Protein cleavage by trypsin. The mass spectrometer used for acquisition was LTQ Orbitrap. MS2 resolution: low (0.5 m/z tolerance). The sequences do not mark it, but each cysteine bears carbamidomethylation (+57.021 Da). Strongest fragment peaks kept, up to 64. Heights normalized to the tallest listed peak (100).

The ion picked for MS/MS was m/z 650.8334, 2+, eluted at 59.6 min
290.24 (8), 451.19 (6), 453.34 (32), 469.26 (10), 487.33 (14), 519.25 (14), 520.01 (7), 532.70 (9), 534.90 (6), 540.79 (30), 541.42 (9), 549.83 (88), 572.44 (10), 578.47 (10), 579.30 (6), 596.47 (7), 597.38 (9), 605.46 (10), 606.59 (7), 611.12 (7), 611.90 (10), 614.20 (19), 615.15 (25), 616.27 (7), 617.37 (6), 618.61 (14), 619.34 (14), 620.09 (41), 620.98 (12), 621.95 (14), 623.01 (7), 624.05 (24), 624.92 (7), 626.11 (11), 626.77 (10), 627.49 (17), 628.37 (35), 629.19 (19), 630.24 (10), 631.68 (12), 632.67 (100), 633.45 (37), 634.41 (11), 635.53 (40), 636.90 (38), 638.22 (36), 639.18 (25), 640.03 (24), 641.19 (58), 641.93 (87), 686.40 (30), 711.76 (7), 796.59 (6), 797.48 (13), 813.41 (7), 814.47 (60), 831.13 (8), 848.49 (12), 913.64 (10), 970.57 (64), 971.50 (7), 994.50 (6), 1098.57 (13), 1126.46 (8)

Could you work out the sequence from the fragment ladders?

Since the precursor at m/z 650.8334 has charge 2+, its neutral mass is 1299.652 Da.

y ions: C-terminus first, starting mass water plus a proton (19.018):
y 572.44: +553.42 = a stretch of undetermined residues
y 686.40: +113.96 = N
y 814.47: +128.07 = K/Q
y 913.64: +99.17 = V
y 970.57: +56.93 = G
y 1098.57: +128.00 = K/Q
Going from the last y ion to the whole peptide (MH+): 202.09 = a mass that would fit A + M, or D + S, or T + T

b ladder (N-terminus first), start = proton (1.007):
b 487.33: +486.32 = a stretch of undetermined residues
b 615.15: +127.82 = K/Q

That gives [gap 202.09](K/Q)GV(K/Q)N[gap 553.42]; these steps do not settle the rest.

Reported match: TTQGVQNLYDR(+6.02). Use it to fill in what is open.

202.09 Da is TT, whose residues add up to 202.095.
553.42 Da is LYDR(+6.02), whose residues add up to 553.296.
The peptide's calculated mass is 1299.651 Da.

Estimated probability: 0.99
Assigned peaks: 549.83 is y9++, 641.93 is precursor-H2O++, 970.57 is y8+, 814.47 is y6+, 686.40 is y5+, 615.15 is b6+, 487.33 is b5+, 797.48 is y6-NH3+, 1098.57 is y9+, 469.26 is b5-H2O+, 572.44 is y4+, 913.64 is y7+, 597.38 is b6-H2O+, 616.27 is b6+ isotope, 971.50 is y8+ isotope, 796.59 is y6-H2O+